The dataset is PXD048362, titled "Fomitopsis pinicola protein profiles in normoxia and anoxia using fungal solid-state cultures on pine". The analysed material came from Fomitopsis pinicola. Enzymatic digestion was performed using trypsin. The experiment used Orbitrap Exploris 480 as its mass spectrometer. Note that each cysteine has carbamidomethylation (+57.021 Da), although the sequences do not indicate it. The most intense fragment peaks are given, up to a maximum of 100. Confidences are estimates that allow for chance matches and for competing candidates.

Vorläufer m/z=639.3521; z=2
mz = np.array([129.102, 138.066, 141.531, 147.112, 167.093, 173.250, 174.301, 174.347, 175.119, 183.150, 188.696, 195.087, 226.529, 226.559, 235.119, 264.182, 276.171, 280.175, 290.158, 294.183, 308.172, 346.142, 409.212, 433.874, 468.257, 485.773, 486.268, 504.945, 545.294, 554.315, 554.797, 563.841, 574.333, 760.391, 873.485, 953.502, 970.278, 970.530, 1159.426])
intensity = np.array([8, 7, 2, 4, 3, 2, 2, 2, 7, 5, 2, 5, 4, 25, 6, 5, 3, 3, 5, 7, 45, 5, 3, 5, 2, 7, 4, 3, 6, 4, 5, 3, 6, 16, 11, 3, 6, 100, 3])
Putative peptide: LGHPLGEANITR
Reliability: confident
Also possible: none
Modifications: none
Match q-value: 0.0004
Neutral mass: 1276.690 Da
Residues the ladder does not order: L1-H3, G6-E7, A8-I10
Fragment annotation:
internal GH-CO	167.093
y(1)	175.119
internal GH	195.087
internal HP	235.119
y(2)	276.171
a(3)	280.175
b(3)-H2O	290.158
b(3)	308.172
y(9)²⁺	485.773
y(4)-NH3	486.268
y(10)-H2O²⁺	545.294
y(5)	574.333
y(7)	760.391
y(8)	873.485
y(9)-NH3	953.502
y(9)	970.530